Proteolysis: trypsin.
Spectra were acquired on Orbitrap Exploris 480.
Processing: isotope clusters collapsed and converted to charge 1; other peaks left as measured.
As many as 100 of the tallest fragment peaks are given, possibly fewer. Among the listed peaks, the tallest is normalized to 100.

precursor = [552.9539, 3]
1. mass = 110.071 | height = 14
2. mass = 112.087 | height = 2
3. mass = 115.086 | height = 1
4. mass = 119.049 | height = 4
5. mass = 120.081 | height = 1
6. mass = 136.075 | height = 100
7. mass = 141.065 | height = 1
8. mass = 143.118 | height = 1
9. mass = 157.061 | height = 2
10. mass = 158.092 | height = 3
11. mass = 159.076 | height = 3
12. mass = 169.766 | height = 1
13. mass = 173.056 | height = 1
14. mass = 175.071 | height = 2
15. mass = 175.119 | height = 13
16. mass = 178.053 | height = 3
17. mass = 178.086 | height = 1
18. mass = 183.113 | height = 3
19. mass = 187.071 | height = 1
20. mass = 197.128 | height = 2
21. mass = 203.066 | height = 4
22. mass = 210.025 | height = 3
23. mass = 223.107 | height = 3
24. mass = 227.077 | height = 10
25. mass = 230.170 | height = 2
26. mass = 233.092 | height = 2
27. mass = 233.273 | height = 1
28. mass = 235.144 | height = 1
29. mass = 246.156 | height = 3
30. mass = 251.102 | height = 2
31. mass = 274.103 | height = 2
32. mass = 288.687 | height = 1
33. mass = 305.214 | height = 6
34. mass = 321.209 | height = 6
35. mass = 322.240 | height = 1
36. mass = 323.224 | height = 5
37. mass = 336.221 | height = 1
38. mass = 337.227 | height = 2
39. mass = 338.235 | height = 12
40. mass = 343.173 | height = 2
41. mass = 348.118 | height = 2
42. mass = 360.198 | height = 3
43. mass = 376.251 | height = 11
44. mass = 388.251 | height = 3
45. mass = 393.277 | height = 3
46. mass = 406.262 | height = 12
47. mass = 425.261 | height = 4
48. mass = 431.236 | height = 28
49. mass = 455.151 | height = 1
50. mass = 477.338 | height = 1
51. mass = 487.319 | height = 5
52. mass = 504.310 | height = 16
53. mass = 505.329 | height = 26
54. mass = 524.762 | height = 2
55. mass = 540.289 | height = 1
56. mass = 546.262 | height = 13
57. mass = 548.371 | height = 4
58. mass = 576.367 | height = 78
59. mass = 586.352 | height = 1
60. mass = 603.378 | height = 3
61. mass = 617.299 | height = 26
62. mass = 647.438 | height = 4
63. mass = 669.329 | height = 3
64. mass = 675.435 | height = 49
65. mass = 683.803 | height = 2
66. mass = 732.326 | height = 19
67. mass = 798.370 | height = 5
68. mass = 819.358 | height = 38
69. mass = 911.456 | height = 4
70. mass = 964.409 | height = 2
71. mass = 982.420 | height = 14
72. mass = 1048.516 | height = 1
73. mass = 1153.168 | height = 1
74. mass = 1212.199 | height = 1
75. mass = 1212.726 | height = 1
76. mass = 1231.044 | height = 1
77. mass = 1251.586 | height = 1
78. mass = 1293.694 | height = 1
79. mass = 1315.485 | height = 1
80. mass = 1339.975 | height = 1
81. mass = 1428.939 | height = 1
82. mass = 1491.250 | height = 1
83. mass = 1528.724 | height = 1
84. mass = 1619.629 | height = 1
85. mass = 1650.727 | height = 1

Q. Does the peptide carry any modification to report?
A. Yes. The peptide carries the following: a TMTpro tag on the N-terminus.

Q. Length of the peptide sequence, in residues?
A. A total of 13 residues.

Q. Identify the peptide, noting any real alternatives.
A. (+304.21)-TVAVYSDADANAR (99%)

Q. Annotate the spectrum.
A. 136.075 = immonium Y; 576.367 = b3; 675.435 = b4; 819.358 = y8; 431.236 = y4; 617.299 = y6; 505.329 = b2; 732.326 = y7; 982.420 = y9; 546.262 = y5; 175.119 = y1; 406.262 = b1; 305.214 = intact tag; 487.319 = b2-H2O; 203.066 = internal-SD; 548.371 = a3; 647.438 = a4; 223.107 = internal-YS-CO; 159.076 = internal-DA-CO; 246.156 = y2; 360.198 = y3; 158.092 = y1-NH3; 112.087 = immonium R-NH3; 175.071 = internal-SD-CO; 964.409 = y9-H2O; 251.102 = internal-YS; 343.173 = y3-NH3; 233.092 = internal-YS-H2O; 274.103 = internal-SDA; 187.071 = internal-DA; 477.338 = a2; 1251.586 = y12

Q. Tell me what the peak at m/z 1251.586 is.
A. m/z 1251.586 represents y12, namely the last 12 residues (VAVYSDADANAR), charge 1+.